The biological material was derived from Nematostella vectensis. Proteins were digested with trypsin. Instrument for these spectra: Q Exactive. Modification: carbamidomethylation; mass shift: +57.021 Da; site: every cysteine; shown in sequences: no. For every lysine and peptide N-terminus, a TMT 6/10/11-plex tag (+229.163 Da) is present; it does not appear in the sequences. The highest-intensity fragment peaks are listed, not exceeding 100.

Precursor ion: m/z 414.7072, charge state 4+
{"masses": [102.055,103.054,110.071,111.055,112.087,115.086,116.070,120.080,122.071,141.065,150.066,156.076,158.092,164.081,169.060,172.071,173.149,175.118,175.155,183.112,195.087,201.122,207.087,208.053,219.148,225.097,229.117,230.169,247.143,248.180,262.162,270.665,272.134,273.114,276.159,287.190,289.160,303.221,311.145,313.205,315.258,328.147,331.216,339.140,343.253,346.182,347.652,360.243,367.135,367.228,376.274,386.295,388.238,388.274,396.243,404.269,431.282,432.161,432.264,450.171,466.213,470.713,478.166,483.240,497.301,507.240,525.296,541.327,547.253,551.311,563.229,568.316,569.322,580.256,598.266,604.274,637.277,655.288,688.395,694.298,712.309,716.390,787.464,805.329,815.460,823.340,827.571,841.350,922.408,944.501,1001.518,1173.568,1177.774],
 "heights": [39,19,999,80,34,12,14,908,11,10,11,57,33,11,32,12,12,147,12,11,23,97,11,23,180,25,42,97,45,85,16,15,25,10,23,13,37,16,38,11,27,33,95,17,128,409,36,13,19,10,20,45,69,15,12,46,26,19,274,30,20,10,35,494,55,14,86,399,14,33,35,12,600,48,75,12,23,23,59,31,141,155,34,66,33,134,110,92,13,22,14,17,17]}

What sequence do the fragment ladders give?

Given a precursor m/z of 414.7072 and a charge of 4+, the neutral mass equals 1654.800 Da.

y series, reading in from the C-terminus, initial value water plus a proton (19.018):
y1 175.118: +156.100 = R
y2 289.160: +114.042 = N
y3 346.182: +57.022 = G
y4 483.240: +137.058 = H
y5 598.266: +115.026 = D
y6 655.288: +57.022 = G
y7 712.309: +57.021 = G
y8 841.350: +129.041 = E
Final y -> MH+: 814.46 = a gap (residues unknown)

For the b series, read from the N-terminus and start from a proton (1.007):
b1 331.216: +330.209 = T with the terminal +229.16
b2 432.264: +101.048 = T
b3 569.322: +137.058 = H
b4 716.390: +147.068 = F
b5 815.460: +99.070 = V
b6 944.501: +129.041 = E
b7 1001.518: +57.017 = G
b9 1173.568: +172.050 = a gap that may be D + G (this step gives no order)

This spectrum was matched to TTHFVEGGDHGNR, which has a computed mass of 1654.801 Da.

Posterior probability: 0.99
Interpreted peaks: 102.055 (E immonium); 110.071 (H immonium); 112.087 (R-17 immonium); 120.080 (F immonium); 158.092 (y1-17); 172.071 (internal-GN); 175.118 (y1); 195.087 (internal-HG); 201.122 (internal-VE-28); 219.148 (internal-FV-28); 229.117 (internal-VE); 230.169 (cleaved tag); 247.143 (internal-FV); 272.134 (y2-17); 276.159 (b3-18^2); 289.160 (y2); 303.221 (a1); 328.147 (y6^2); 331.216 (b1); 346.182 (y3); 347.652 (y7-18^2); 367.135 (internal-GGDH); 404.269 (a2); 432.264 (b2); 466.213 (y4-17); 470.713 (y9^2); 483.240 (y4); 541.327 (a3); 551.311 (b3-18); 569.322 (b3); 580.256 (y5-18); 598.266 (y5); 637.277 (y6-18); 655.288 (y6); 688.395 (a4); 694.298 (y7-18); 712.309 (y7); 716.390 (b4); 787.464 (a5); 815.460 (b5); 823.340 (y8-18); 841.350 (y8); 922.408 (y9-18); 944.501 (b6); 1001.518 (b7); 1173.568 (b9)